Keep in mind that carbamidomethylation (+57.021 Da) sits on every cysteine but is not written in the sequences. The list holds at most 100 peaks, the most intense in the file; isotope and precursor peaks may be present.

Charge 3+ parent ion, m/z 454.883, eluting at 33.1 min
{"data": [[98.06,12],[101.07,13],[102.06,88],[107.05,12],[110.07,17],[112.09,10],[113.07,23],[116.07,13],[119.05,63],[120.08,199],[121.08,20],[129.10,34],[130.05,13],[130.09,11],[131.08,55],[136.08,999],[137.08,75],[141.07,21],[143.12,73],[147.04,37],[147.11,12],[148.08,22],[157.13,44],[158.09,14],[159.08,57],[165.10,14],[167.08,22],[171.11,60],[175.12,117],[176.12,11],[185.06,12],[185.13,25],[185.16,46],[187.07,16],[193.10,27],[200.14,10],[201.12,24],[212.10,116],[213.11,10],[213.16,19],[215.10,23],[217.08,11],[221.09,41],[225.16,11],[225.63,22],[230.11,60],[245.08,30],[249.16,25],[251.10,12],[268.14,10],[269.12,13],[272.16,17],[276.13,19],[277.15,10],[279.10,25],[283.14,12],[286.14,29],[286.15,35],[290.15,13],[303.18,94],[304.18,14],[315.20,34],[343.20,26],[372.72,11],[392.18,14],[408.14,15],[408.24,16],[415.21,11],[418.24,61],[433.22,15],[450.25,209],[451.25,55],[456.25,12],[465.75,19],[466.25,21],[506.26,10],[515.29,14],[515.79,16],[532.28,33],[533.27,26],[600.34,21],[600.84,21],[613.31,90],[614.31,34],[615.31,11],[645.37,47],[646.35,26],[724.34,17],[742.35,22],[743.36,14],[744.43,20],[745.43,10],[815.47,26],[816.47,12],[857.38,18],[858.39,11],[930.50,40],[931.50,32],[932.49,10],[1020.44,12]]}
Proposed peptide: ASALYDEYFQR, 0.99
Elemental formula: C62H87N15O20
Backbone bonds with an ion: 9 of 10
Protein's organism: Aliivibrio salmonicida
Order taken from the database: A1-S2
Marked peaks: 175.12 is y1 +R; 303.18 is y2 +Q; 450.25 is y3 +F; 225.63 is y3²⁺; 613.31 is y4 +Y; 742.35 is y5 +E; 857.38 is y6 +D; 1020.44 is y7 +Y; 159.08 is b2 +AS; 230.11 is b3 +A; 343.20 is b4 +L; 506.26 is b5 +Y; 158.09 is y1-NH3; 286.15 is y2-NH3; 433.22 is y3-NH3; 724.34 is y5-H2O; 141.07 is b2-H2O; 212.10 is b3-H2O; 131.08 is a2; 315.20 is a4; 157.13 is internal-AL-CO; 185.13 is internal-AL; 217.08 is internal-DE-CO; 245.08 is internal-DE; 249.16 is internal-LY-CO; 251.10 is internal-YD-CO; 272.16 is internal-SAL; 276.13 is internal-FQ; 277.15 is internal-LY; 279.10 is internal-YD; 392.18 is internal-LYD; 408.14 is internal-YDE; 101.07 is Q immonium; 102.06 is E immonium; 112.09 is R-NH3 immonium; 120.08 is F immonium; 136.08 is Y immonium; 121.08 is F immonium isotope; 137.08 is Y immonium isotope; 176.12 is y1 isotope; 213.11 is b3-H2O isotope; 304.18 is y2 isotope; 451.25 is y3 isotope; 614.31 is y4 isotope; 615.31 is y4 2nd isotope; 743.36 is y5 isotope; 858.39 is y6 isotope
Likely also present: YGLVDAVLNKRD, charge 3, m/z 454.92; its peaks: 221.09 is b2; 290.15 is y2; 418.24 is y3; 532.28 is y4; 645.37 is y5; 744.43 is y6; 815.47 is y7; 930.50 is y8

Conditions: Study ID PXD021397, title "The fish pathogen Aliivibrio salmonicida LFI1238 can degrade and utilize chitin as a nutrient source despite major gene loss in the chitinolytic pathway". Organism: Aliivibrio salmonicida LFI1238. Conditions of this sample: strain: LFI1238; medium: minimal medium with 1% beta-chitin as sole carbon source; time: mid-exponential phase. Cleavage enzyme: trypsin. The peptide ions were fragmented by HCD; the mass spectrometer was Q Exactive.